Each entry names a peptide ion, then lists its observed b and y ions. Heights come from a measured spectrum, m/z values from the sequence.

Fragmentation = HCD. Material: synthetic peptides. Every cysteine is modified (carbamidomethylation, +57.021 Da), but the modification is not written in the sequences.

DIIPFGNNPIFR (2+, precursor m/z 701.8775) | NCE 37
175.119 / 0.08 (y1)
229.118 / 0.29 (b2)
322.187 / 0.04 (y2)
342.202 / 0.02 (b3)
435.271 / 0.01 (y3)
482.754 / 0.01 (y8++)
531.280 / 0.13 (y9++)
532.324 / 0.22 (y4)
646.367 / 0.06 (y5)
760.410 / 0.06 (y6)
817.432 / 0.49 (y7)
964.500 / 0.41 (y8)
1061.553 / 1.00 (y9)
1174.637 / 0.02 (y10)

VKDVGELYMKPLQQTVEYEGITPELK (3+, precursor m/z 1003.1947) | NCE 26
147.113 / 0.26 (y1)
228.171 / 0.47 (b2)
260.197 / 0.37 (y2)
343.198 / 0.56 (b3)
442.266 / 0.24 (b4)
486.292 / 1.00 (y4)
499.287 / 0.18 (b5)
587.340 / 0.43 (y5)
628.330 / 0.25 (b6)
741.414 / 0.30 (b7)
757.445 / 0.39 (y7)
865.961 / 0.17 (b15++)
886.488 / 0.31 (y8)
904.477 / 0.37 (b8)
915.495 / 0.24 (b16++)
922.986 / 0.21 (y16++)
980.016 / 0.17 (b17++)
987.033 / 0.48 (y17++)
1035.518 / 0.26 (b9)
1049.551 / 0.33 (y9)
1178.594 / 0.71 (y10)
1378.710 / 0.20 (y12)
1390.707 / 0.20 (y24++)

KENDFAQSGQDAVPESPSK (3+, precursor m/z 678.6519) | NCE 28
147.113 / 0.01 (y1)
234.145 / 0.01 (y2)
317.645 / 0.01 (b5++)
322.666 / 0.24 (y6++)
331.198 / 0.09 (y3)
353.164 / 0.01 (b6++)
372.200 / 0.02 (y7++)
417.193 / 0.01 (b7++)
418.230 / 0.10 (y4)
460.709 / 0.01 (b8++)
487.215 / 0.04 (b4)
489.220 / 0.02 (b9++)
529.262 / 0.01 (y10++)
547.272 / 0.02 (y5)
553.249 / 0.01 (b10++)
610.763 / 0.14 (b11++)
634.283 / 0.08 (b5)
644.325 / 1.00 (y6)
646.281 / 0.09 (b12++)
695.815 / 0.02 (b13++)
705.320 / 0.13 (b6)
743.393 / 0.14 (y7)
814.430 / 0.10 (y8)
833.379 / 0.15 (b7)
920.411 / 0.05 (b8)
929.457 / 0.16 (y9)
977.432 / 0.04 (b9)
1057.516 / 0.01 (y10)
1105.491 / 0.02 (b10)
1114.537 / 0.02 (y11)
1201.570 / 0.02 (y12)
1220.518 / 0.01 (b11)
1291.555 / 0.05 (b12)
1390.623 / 0.03 (b13)

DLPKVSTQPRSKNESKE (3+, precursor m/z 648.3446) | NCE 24
148.060 / 0.16 (y1)
229.118 / 0.16 (b2)
276.155 / 0.15 (y2)
363.187 / 0.17 (y3)
553.334 / 0.07 (b5)
695.850 / 0.30 (y12++)
745.384 / 0.56 (y13++)
790.923 / 0.29 (b14++)
809.431 / 0.16 (y14++)
834.439 / 0.23 (b15++)
857.958 / 1.00 (y15++)

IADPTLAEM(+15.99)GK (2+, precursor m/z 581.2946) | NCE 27
147.113 / 0.01 (y1)
185.128 / 0.45 (b2)
204.134 / 0.03 (y2)
300.155 / 0.57 (b3)
332.670 / 0.01 (y6++)
351.170 / 0.07 (y3)
383.194 / 0.03 (y7++)
397.208 / 0.02 (b4)
431.721 / 1.00 (y8++)
480.212 / 0.21 (y4)
489.234 / 0.38 (y9++)
498.256 / 0.06 (b5)
524.753 / 0.01 (y10++)
551.249 / 0.39 (y5)
611.340 / 0.05 (b6)
664.333 / 0.21 (y6)
682.377 / 0.02 (b7)
765.381 / 0.18 (y7)
811.420 / 0.01 (b8)
862.434 / 1.00 (y8)
958.455 / 0.01 (b9)
977.461 / 0.70 (y9)
1048.498 / 0.32 (y10)

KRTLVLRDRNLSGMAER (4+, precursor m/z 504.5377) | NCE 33
175.119 / 1.00 (y1)
200.139 / 0.04 (b5+++)
304.162 / 0.11 (y2)
375.199 / 0.21 (y3)
380.244 / 0.11 (b9+++)
418.258 / 0.14 (b10+++)
473.249 / 0.15 (y12+++)
484.963 / 0.06 (b12+++)
491.811 / 0.07 (b8++)
503.971 / 0.05 (b13+++)
517.264 / 0.14 (y9++)
543.967 / 0.04 (y14+++)
547.651 / 0.10 (b14+++)
563.261 / 0.28 (y5)
571.330 / 0.21 (b15+++)
574.777 / 0.10 (y10++)
577.649 / 0.14 (y15+++)
614.344 / 0.49 (b16+++)
650.293 / 0.13 (y6)

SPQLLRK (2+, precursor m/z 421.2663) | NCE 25
147.113 / 0.33 (y1)
185.092 / 0.10 (b2)
377.750 / 1.00 (y6++)
416.298 / 0.15 (y3)
529.382 / 0.14 (y4)
657.441 / 0.43 (y5)
695.420 / 0.09 (b6)

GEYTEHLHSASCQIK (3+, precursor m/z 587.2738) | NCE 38
147.113 / 0.78 (y1)
187.071 / 1.00 (b2)
260.197 / 0.42 (y2)
388.255 / 0.08 (y3)
451.182 / 0.04 (b4)
465.727 / 0.23 (y8++)
484.217 / 0.06 (b8++)
522.269 / 0.12 (y9++)
527.733 / 0.04 (b9++)
548.286 / 0.21 (y4)
563.252 / 0.03 (b10++)
590.798 / 0.39 (y10++)
606.768 / 0.04 (b11++)
635.318 / 0.40 (y5)
655.320 / 0.15 (y11++)
705.843 / 0.44 (y12++)
706.355 / 0.66 (y6)
717.284 / 0.04 (b6)
787.375 / 0.23 (y13++)
793.387 / 0.87 (y7)
830.368 / 0.07 (b7)
930.446 / 0.89 (y8)
1043.530 / 0.27 (y9)
1180.589 / 0.04 (y10)

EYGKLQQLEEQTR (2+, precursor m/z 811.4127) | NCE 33
175.119 / 0.12 (y1)
276.167 / 0.08 (y2)
293.113 / 0.05 (b2)
350.135 / 0.05 (b3)
404.225 / 0.15 (y3)
478.230 / 0.08 (b4)
516.259 / 0.02 (y8++)
533.268 / 0.25 (y4)
591.314 / 0.23 (b5)
636.849 / 0.17 (y10++)
662.310 / 0.38 (y5)
665.360 / 0.38 (y11++)
719.372 / 0.08 (b6)
746.891 / 0.11 (y12++)
775.394 / 0.44 (y6)
847.431 / 0.02 (b7)
903.453 / 0.60 (y7)
1031.512 / 1.00 (y8)
1144.596 / 0.99 (y9)
1329.712 / 0.13 (y11)

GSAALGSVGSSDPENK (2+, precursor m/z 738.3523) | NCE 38
145.061 / 0.03 (b2)
147.113 / 0.09 (y1)
216.098 / 0.24 (b3)
261.156 / 0.29 (y2)
287.135 / 0.30 (b4)
390.198 / 0.03 (y3)
487.251 / 1.00 (y4)
602.278 / 0.07 (y5)
689.310 / 0.06 (y6)
776.342 / 0.05 (y7)
833.364 / 0.21 (y8)
932.432 / 0.08 (y9)
1019.464 / 0.06 (y10)
1076.485 / 0.22 (y11)
1189.570 / 0.03 (y12)

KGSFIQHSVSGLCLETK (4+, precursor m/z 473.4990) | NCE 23
147.113 / 0.10 (y1)
245.647 / 0.03 (y4++)
248.160 / 0.20 (y2)
325.663 / 0.22 (y5++)
377.203 / 0.13 (y3)
382.205 / 0.02 (y6++)
399.716 / 0.02 (b7++)
420.224 / 0.02 (b4)
443.233 / 0.07 (b8++)
490.287 / 0.52 (y4)
492.767 / 0.08 (b9++)
536.283 / 0.06 (b10++)
547.282 / 0.04 (y10++)
564.793 / 1.00 (b11++)
621.336 / 0.61 (b12++)
650.318 / 0.64 (y5)
661.367 / 0.10 (b6)
701.351 / 0.12 (b13++)
822.414 / 0.02 (b15++)